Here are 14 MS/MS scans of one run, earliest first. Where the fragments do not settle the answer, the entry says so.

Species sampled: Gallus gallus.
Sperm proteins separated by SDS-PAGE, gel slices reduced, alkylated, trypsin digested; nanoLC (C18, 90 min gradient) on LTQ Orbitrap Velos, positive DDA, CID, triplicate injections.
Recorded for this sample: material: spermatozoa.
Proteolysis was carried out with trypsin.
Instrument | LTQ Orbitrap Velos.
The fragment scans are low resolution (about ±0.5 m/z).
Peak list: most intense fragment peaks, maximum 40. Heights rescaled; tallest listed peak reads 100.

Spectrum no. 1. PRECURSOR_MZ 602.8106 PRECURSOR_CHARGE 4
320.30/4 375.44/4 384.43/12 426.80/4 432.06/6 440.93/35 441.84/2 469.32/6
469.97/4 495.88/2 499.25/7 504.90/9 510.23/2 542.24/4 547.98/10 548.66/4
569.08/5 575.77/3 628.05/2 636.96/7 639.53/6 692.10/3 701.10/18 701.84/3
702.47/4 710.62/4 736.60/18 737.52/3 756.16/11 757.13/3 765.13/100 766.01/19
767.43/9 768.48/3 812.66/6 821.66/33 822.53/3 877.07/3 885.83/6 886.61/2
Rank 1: EGGFPQELWLGVSADAVSVYKR [weak, 60%]; anything else [weak, 40%]
Fragment assignments: 504.90 y(9)^2; 701.10 b(13)^2; 736.60 b(14)^2

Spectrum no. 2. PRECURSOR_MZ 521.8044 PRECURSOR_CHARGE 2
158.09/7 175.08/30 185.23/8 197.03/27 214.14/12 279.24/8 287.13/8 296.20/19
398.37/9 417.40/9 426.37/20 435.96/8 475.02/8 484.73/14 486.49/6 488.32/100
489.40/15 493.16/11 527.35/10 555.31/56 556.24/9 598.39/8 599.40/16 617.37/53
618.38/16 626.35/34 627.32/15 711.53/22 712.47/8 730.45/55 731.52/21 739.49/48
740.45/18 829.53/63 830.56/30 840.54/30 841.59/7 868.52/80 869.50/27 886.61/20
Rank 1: GRVLEALER [very strong, 99%]
Fragment assignments: 158.09 y(1)-NH3; 175.08 y(1); 197.03 b(2)-NH3; 214.14 b(2); 287.13 y(2)-NH3; 296.20 b(3)-NH3; 398.37 a(4); 417.40 y(3); 426.37 b(4); 488.32 y(4); 489.40 y(4) isotope; 527.35 a(5); 555.31 b(5); 556.24 b(5) isotope; 598.39 a(6); 599.40 y(5)-H2O; 617.37 y(5); 618.38 y(5) isotope; 626.35 b(6); 627.32 b(6) isotope; 711.53 a(7); 730.45 y(6); 731.52 y(6) isotope; 739.49 b(7); 740.45 b(7) isotope; 829.53 y(7); 830.56 y(7) isotope; 840.54 a(8); 868.52 b(8); 869.50 b(8) isotope

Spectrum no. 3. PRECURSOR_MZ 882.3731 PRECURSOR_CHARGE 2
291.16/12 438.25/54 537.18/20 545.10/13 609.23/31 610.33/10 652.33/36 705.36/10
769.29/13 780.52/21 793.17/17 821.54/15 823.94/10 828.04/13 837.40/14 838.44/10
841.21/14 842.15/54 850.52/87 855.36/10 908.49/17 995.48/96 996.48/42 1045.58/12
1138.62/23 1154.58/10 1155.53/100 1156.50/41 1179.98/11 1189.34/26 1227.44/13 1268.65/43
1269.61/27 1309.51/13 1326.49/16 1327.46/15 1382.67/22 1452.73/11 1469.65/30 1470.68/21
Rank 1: M(ox)M(ox)SNLC(cam)SQQDVFSGK [very strong, 99%]
Fragment assignments: 291.16 y(3); 438.25 y(4); 537.18 y(5); 609.23 b(5); 610.33 b(5) isotope; 652.33 y(6); 769.29 b(6); 780.52 y(7); 908.49 y(8); 995.48 y(9); 996.48 y(9) isotope; 1155.53 y(10); 1156.50 y(10) isotope; 1227.44 b(10); 1268.65 y(11); 1269.61 y(11) isotope; 1309.51 b(11)-NH3; 1326.49 b(11); 1327.46 b(11) isotope; 1382.67 y(12); 1452.73 y(13)-NH3; 1469.65 y(13); 1470.68 y(13) isotope

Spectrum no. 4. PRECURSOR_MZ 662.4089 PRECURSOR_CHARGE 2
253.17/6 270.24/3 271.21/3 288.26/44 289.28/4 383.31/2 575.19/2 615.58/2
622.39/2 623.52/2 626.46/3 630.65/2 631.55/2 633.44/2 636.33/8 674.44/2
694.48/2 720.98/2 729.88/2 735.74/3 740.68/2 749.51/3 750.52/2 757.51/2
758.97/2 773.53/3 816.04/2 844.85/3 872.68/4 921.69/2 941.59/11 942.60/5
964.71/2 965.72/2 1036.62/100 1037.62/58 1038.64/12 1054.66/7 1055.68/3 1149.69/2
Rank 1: (pyro)-QNLVKVVKGSLR [very weak, 30%]; anything else [moderate, 70%]
Fragment assignments: 270.24 y(2)-H2O; 271.21 y(2)-NH3; 288.26 y(2); 1036.62 b(10); 1037.62 b(10) isotope; 1149.69 b(11)

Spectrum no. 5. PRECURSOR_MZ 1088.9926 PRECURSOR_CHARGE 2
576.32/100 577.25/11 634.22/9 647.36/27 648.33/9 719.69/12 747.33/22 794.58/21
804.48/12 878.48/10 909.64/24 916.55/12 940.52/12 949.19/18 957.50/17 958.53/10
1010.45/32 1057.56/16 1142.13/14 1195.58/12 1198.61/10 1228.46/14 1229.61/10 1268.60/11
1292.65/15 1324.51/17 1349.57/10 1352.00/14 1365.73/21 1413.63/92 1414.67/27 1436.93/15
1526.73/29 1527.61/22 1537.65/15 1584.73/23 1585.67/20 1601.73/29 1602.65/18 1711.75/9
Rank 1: YAAC(cam)NAIGQM(ox)ATDFAPGFQK [strong, 90%]
Fragment assignments: 576.32 y(5); 577.25 y(5) isotope; 634.22 b(6)-NH3; 647.36 y(6); 648.33 y(6) isotope; 747.33 b(7)-NH3; 804.48 b(8)-NH3; 1010.45 y(9); 1228.46 y(11); 1229.61 y(11) isotope; 1268.60 b(12); 1413.63 y(13); 1414.67 y(13) isotope; 1526.73 y(14); 1527.61 y(14) isotope; 1584.73 b(15)-NH3; 1585.67 b(15)-NH3 isotope; 1601.73 b(15); 1602.65 b(15) isotope; 1711.75 y(16)

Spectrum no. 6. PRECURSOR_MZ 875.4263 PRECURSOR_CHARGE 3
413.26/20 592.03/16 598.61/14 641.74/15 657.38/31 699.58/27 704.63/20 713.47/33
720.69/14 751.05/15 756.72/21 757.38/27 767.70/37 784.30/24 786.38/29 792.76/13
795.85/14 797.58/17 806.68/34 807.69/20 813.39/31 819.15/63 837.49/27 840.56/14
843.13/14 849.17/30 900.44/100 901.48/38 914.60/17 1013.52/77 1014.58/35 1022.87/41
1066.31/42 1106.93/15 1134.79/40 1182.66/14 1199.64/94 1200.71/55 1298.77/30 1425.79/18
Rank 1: GIWHNNDKTFLVWINEEDHTR [very strong, 99%]
Fragment assignments: 413.26 y(3); 598.61 b(10)-H2O^2; 657.38 y(5); 704.63 b(12)-H2O^2; 713.47 b(12)^2; 756.72 y(18)^3; 786.38 y(6); 797.58 b(13)-H2O^2; 806.68 b(13)^2; 819.15 y(19)^3; 837.49 b(7); 900.44 y(7); 901.48 y(7) isotope; 1013.52 y(8); 1014.58 y(8) isotope; 1066.31 y(17)^2; 1106.93 b(18)^2; 1134.79 y(18)^2; 1182.66 y(9)-NH3; 1199.64 y(9); 1200.71 y(9) isotope; 1298.77 y(10); 1425.79 b(12)

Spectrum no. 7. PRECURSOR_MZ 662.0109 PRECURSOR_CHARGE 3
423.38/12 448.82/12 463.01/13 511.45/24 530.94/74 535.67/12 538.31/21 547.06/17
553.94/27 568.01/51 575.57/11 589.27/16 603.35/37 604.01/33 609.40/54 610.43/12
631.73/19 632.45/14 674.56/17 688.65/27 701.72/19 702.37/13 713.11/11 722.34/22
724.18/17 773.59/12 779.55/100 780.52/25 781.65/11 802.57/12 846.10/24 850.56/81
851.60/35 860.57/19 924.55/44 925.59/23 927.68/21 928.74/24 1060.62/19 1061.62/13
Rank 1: KM(ox)DKEYLPIAGLADFTR [very strong, 99%]
Fragment assignments: 423.38 y(3); 463.01 b(7)^2; 511.45 b(8)^2; 530.94 y(10)^2; 538.31 y(4); 568.01 b(9)^2; 603.35 b(10)^2; 609.40 y(5); 610.43 y(5) isotope; 688.65 b(12)^2; 722.34 y(6); 724.18 b(13)^2; 779.55 y(7); 780.52 y(7) isotope; 846.10 b(15)-H2O^2 or y(15)-H2O^2; 850.56 y(8); 851.60 y(8) isotope; 924.55 b(7); 925.59 b(7) isotope; 928.74 y(16)^2; 1060.62 y(10); 1061.62 y(10) isotope

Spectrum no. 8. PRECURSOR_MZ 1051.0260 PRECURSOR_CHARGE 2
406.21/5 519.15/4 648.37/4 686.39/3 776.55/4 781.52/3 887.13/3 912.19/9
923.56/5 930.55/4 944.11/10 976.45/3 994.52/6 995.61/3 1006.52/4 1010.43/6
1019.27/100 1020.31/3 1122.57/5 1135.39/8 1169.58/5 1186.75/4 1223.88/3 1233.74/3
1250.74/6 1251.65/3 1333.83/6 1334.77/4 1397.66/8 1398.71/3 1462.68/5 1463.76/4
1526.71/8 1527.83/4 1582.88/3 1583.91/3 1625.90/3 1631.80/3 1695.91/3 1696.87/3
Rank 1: TINFVEFQQAM(ox)KEIC(cam)VK [very strong, 99%]
Fragment assignments: 406.21 y(3); 648.37 y(5); 686.39 b(6)-H2O; 776.55 y(6); 887.13 y(14)^2; 923.56 y(7); 944.11 y(15)^2; 976.45 y(8)-H2O; 994.52 y(8); 995.61 y(8) isotope; 1122.57 y(9); 1250.74 y(10); 1251.65 y(10) isotope; 1397.66 y(11); 1398.71 y(11) isotope; 1526.71 y(12); 1527.83 y(12) isotope; 1582.88 b(13); 1583.91 b(13) isotope; 1625.90 y(13); 1695.91 b(14); 1696.87 b(14) isotope

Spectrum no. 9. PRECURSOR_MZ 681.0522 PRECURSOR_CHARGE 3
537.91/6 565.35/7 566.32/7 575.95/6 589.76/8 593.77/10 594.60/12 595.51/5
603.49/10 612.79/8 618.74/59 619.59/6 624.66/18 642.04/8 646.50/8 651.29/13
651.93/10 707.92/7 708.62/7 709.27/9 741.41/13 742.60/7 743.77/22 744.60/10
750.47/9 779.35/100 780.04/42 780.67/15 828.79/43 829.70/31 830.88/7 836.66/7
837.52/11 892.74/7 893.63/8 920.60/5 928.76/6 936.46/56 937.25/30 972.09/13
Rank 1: VASQVAALDLGFKPGVEAIR [strong, 90%]
Fragment assignments: 593.77 y(11)^2; 624.66 y(18)^3; 651.29 y(12)^2 or b(13)^2; 707.92 y(13)^2; 741.41 y(7); 742.60 y(7) isotope; 743.77 y(14)^2; 779.35 y(15)^2; 828.79 y(16)^2; 837.52 b(9)-H2O; 892.74 y(17)^2; 936.46 y(18)^2

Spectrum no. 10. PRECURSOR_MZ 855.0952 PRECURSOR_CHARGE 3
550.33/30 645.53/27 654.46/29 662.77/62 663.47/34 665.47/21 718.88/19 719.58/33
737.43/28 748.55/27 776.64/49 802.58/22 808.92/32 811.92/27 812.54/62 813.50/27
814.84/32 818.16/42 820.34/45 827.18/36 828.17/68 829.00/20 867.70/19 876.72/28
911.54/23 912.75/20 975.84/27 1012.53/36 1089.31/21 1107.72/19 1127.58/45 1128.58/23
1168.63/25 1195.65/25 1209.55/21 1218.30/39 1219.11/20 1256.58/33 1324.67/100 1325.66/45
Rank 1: KTLSIGHSGPESLEDTVM(ox)DYIVR [very strong, 99%]
Fragment assignments: 550.33 y(4); 645.53 b(13)-H2O^2; 654.46 b(13)^2; 665.47 y(5); 718.88 b(14)^2; 737.43 b(7); 776.64 b(15)^2; 812.54 y(6) or y(22)^3; 827.18 b(16)^2; 876.72 b(17)^2; 911.54 y(7); 1012.53 y(8); 1089.31 b(20)^2; 1107.72 b(11); 1127.58 y(9); 1128.58 y(9) isotope; 1209.55 y(22)-NH3^2 or y(22)-H2O^2; 1218.30 y(22)^2; 1256.58 y(10)

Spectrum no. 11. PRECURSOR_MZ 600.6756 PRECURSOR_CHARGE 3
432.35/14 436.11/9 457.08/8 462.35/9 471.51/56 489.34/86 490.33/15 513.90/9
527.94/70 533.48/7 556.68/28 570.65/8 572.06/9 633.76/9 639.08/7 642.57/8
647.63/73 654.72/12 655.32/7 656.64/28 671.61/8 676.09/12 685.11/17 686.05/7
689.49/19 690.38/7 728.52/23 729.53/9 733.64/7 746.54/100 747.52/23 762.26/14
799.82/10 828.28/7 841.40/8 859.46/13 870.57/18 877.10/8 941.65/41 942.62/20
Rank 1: AIEKLSVEALGSLGGDLK [strong, 90%]
Fragment assignments: 432.35 y(4); 436.11 b(8)^2; 462.35 b(9)-H2O^2; 471.51 b(9)^2; 489.34 y(5); 490.33 y(5) isotope; 527.94 b(10)^2; 556.68 b(11)^2; 642.57 b(6); 647.63 b(13)-H2O^2; 656.64 b(13)^2; 676.09 b(14)-H2O^2; 685.11 b(14)^2; 689.49 y(7); 690.38 y(7) isotope; 728.52 y(8)-H2O; 729.53 y(8)-H2O isotope; 746.54 y(8); 747.52 y(8) isotope; 859.46 y(9); 870.57 b(8); 941.65 b(9); 942.62 b(9) isotope

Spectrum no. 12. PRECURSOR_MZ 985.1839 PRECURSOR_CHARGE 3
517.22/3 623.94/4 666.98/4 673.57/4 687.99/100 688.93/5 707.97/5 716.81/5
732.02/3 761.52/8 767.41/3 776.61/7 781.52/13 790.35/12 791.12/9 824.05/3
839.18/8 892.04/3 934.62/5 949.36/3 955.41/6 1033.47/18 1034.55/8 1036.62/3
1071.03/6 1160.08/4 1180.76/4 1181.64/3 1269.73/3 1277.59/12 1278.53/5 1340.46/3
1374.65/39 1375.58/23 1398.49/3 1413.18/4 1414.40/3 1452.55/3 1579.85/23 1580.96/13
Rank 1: KFFTGRLDAPIVSFPPFPGNEANYLR [strong, 90%]
Fragment assignments: 517.22 y(9)^2; 623.94 b(11)^2; 687.99 y(12)^2; 707.97 b(13)-H2O^2; 716.81 b(13)^2; 761.52 y(13)^2; 781.52 b(14)-H2O^2; 790.35 b(14)^2; 839.18 b(15)^2; 1033.47 y(9); 1034.55 y(9) isotope; 1036.62 b(9); 1160.08 b(21)^2; 1277.59 y(11); 1278.53 y(11) isotope; 1374.65 y(12); 1375.58 y(12) isotope; 1413.18 y(25)^2; 1579.85 b(14); 1580.96 b(14) isotope

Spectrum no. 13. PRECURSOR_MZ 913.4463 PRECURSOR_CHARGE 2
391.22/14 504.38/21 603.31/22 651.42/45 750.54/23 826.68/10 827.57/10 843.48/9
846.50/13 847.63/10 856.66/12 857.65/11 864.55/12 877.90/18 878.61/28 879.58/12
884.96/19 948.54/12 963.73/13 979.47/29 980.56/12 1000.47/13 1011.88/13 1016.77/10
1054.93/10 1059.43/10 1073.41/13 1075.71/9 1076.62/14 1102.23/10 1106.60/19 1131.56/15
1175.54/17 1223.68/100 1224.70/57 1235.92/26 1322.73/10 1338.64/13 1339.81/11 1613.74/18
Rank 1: IVDC(cam)DPFTQVFLESR [very strong, 99%]
Fragment assignments: 391.22 y(3); 504.38 y(4); 603.31 b(5); 651.42 y(5); 750.54 y(6); 878.61 y(7); 879.58 y(7) isotope; 948.54 b(8); 979.47 y(8); 980.56 y(8) isotope; 1059.43 b(9)-NH3; 1076.62 b(9); 1175.54 b(10); 1223.68 y(10); 1224.70 y(10) isotope; 1322.73 b(11); 1338.64 y(11); 1339.81 y(11) isotope; 1613.74 y(13)

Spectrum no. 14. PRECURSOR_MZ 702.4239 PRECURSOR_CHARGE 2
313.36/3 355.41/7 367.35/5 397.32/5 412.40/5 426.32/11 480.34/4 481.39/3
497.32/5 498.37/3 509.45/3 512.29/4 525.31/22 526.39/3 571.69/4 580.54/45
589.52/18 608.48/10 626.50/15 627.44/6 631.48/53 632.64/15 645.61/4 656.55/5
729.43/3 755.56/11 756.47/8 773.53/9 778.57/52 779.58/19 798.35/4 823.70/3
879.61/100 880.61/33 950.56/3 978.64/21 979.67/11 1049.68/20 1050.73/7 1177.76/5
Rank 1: LAKLYLEELRR [weak, 55%]; anything else [weak, 45%]
Fragment assignments: 426.32 b(4); 589.52 b(5); 978.64 y(7); 979.67 y(7) isotope